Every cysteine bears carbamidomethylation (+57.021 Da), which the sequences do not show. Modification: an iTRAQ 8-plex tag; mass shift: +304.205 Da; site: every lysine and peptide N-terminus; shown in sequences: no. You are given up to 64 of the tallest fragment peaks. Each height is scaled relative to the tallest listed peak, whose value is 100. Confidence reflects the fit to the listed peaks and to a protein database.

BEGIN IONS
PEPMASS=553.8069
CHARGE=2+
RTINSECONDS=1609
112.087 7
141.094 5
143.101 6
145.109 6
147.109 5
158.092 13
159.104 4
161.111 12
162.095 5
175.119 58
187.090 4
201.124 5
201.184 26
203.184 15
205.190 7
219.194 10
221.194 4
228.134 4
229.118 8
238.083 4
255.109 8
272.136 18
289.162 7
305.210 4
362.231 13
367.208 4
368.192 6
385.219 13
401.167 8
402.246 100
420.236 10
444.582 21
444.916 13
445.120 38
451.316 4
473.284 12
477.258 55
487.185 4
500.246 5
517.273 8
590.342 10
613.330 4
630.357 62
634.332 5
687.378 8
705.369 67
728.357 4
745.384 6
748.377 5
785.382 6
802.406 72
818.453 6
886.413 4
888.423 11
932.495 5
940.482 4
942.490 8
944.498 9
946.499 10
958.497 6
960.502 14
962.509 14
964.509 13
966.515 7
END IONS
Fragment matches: 402.246 (y3+), 705.369 (b4+), 630.357 (y5+), 175.119 (y1+), 477.258 (b2+), 272.136 (y2-NH3+), 362.231 (b1+), 158.092 (y1-NH3+), 385.219 (y3-NH3+), 590.342 (b3+), 517.273 (y4+), 229.118 (int DL), 289.162 (y2+), 112.087 (R-NH3 immonium), 818.453 (b5+), 745.384 (y6+), 500.246 (y4-NH3+), 201.124 (int DL-CO), 932.495 (b6+), 613.330 (y5-NH3+), 305.210 (whole tag), 728.357 (y6-NH3+), 228.134 (int LN)
Possible identities:
1. GDLDLNR 0.99
Intensity explained: 52%
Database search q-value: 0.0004
Stretches of unproven order: none

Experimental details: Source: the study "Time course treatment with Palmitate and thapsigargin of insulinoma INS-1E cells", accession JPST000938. The biological source of the sample is Rattus rattus. Sample conditions: material: INS-1E insulinoma cells; strain: INS-1E. Proteins were digested with trypsin. The peptide ions were fragmented by HCD; the mass spectrometer was LTQ Orbitrap Velos.